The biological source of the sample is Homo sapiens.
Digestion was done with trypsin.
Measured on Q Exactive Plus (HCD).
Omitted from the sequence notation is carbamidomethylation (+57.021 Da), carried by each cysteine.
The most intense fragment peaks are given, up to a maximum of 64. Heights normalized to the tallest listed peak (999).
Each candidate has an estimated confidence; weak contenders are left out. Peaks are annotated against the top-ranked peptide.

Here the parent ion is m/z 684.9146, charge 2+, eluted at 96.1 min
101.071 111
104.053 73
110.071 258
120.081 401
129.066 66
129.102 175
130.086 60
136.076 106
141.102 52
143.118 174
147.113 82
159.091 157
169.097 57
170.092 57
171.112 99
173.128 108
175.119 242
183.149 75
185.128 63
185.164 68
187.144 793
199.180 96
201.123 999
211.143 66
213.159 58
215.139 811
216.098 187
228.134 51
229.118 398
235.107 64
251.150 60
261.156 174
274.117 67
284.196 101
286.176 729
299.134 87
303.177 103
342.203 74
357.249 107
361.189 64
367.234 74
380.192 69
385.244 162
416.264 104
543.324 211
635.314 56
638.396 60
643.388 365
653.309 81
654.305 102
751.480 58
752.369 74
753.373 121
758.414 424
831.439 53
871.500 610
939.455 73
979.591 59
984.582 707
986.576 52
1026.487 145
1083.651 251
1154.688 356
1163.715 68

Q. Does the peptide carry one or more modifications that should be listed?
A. No, none to report.

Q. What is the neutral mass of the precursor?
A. The calculation (m/z − 1.00728) × 2 returns 1367.815 Da.

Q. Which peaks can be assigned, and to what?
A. 201.123 -> internal LD-CO | 215.139 -> b2 | 187.144 -> a2 | 286.176 -> b3 | 984.582 -> y8 | 871.500 -> y7 | 758.414 -> y6 | 229.118 -> internal LD | 643.388 -> y5 | 1154.688 -> y10 | 1083.651 -> y9 | 175.119 -> y1 | 143.118 -> internal AV-CO | 385.244 -> b4 | 101.071 -> immonium Q | 357.249 -> a4 | 416.264 -> y3 | 303.177 -> y2 | 284.196 -> internal LAV | 171.112 -> internal AV | 342.203 -> internal LLD | 367.234 -> b4-H2O | 185.164 -> internal VL-CO | 185.128 -> internal LA | 213.159 -> internal VL | 228.134 -> internal NI

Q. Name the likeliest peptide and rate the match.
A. TLAVLLDNILQR
Certainty: 99%

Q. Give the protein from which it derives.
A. Alpha-1,6-mannosylglycoprotein 6-beta-N-acetylglucosaminyltransferase A (MGAT5, Q09328), residues 85 to 96.

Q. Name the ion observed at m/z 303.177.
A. The m/z 303.177 peak is y2, meaning the last 2 residues (QR), charge 1+.

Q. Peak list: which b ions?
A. b2, b3 and b4.

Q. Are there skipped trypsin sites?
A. Missed cleavages: none.